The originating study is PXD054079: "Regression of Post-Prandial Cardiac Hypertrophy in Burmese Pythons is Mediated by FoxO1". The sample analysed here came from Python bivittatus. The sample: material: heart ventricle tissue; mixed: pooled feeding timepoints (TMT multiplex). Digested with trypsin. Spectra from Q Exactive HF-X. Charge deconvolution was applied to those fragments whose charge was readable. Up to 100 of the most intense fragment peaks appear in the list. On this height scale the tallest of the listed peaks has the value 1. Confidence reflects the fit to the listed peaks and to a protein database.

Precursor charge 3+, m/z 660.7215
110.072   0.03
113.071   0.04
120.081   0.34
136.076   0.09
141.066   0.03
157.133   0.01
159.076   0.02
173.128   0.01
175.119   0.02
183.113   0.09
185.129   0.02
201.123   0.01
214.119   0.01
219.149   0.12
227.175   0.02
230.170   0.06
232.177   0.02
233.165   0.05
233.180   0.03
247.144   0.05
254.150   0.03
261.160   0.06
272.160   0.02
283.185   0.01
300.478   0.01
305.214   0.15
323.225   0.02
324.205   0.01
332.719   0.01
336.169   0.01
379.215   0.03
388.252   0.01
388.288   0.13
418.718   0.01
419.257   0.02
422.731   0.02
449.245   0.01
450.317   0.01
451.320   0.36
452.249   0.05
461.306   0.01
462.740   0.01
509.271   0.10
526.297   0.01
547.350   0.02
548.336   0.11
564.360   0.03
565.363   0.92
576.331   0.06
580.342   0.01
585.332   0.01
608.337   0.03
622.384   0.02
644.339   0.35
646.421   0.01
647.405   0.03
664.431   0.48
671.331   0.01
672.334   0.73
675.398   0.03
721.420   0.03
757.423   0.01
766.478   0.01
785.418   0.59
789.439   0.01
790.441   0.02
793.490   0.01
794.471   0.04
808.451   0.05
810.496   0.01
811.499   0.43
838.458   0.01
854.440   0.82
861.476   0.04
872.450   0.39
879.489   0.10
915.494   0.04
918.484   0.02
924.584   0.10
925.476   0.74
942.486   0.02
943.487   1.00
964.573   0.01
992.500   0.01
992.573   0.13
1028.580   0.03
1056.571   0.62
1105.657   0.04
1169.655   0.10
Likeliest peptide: [+304.2071]-M[+15.9949]GYLSALLFVNK[+304.2071]
Certainty: high
Other contenders: none
Mods: a TMTpro tag on the N-terminus, oxidation on M1 and a TMTpro tag on K12
Chemical formula: C80[13C]14H152N16[15N]4O23S
Error: +0.8 ppm
Explained intensity: 92%
Protein: Glutathione S-transferase LANCL1 (LANCL1, A0A9F2KTU8)
Residues: 156-167
Organism: Python bivittatus
Measured neutral mass: 1979.143 Da
Order not shown by the fragments: none
Assignments:
943.487	b6
565.363	y2
854.440	b5-H2O
925.476	b6-H2O
672.334	b3
1056.571	b7
785.418	b4
664.431	y3
811.499	y4
872.450	b5
451.320	y1
644.339	a3
120.081	F immonium
305.214	cleaved tag
992.573	b7-CH4SO
219.149	internal FV-CO
548.336	y2-NH3
879.489	b6-CH4SO
509.271	b2
1169.655	b8
924.584	y5
183.113	internal LS-H2O
136.076	Y immonium
261.160	internal LF
452.249	b1
247.144	internal FV
233.165	internal LF-CO
808.451	b5-CH4SO
1105.657	b8-CH4SO
915.494	a6
794.471	y4-NH3
647.405	y3-NH3
141.066	internal SA-H2O
1028.580	a7
608.337	b3-CH4SO
721.420	b4-CH4SO
254.150	internal LSA-H2O
547.350	y2-H2O
227.175	internal LL
272.160	internal LSA
185.129	internal AL
159.076	internal SA
757.423	a4
201.123	internal LS
646.421	y3-H2O
214.119	internal VN
283.185	y2++
332.719	y3++
157.133	internal AL-CO
173.128	internal LS-CO
793.490	y4-H2O
324.205	y3-NH3++